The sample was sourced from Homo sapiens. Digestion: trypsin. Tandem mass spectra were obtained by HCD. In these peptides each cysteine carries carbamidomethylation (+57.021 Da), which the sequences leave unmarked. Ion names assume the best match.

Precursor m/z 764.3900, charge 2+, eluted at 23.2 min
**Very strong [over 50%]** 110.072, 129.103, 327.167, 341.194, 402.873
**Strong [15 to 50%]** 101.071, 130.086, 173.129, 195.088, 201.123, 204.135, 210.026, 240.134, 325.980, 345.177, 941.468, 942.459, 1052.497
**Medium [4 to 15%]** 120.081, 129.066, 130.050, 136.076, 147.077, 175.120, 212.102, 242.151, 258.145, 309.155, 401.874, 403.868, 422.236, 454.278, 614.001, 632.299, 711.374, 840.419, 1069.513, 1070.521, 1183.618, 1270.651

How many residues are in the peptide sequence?
A total of 14 residues.

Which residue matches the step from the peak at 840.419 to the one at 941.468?
Gap of 101.049 observed, consistent with residue mass 101.048 for threonine (T).

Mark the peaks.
{"imm Q": 101.071, "imm H": 110.072, "y1-H2O": 129.103, "y1-NH3": 130.086, "int. SI-CO": 173.129, "int. HG": 195.088, "int. SI": 201.123, "y2": 204.135, "b3-H2O": 240.134, "int. QI": 242.151, "b3": 258.145, "b4-H2O": 327.167, "y3": 341.194, "b4": 345.177, "y4": 454.278, "y6": 711.374, "y7": 840.419, "y8": 941.468, "y9-H2O": 1052.497, "y9": 1070.521, "y10": 1183.618, "y11": 1270.651}

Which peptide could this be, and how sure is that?
1) GSISIQ(deam)TEEQIHGK [90%]
2) GSISIQTEEQIHGK selected as M+1 [10%]
The extra dalton could be deamidation or an isotope peak.

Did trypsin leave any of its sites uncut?
Zero.

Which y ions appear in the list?
y2, y3, y4, y6, y7, y8, y9, y10 and y11.

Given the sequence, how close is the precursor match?
The theoretical m/z is 764.3861, which gives an error of +5.1 ppm.

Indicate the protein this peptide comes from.
Semenogelin-2 (SEMG2, Q02383), residues 372 to 385.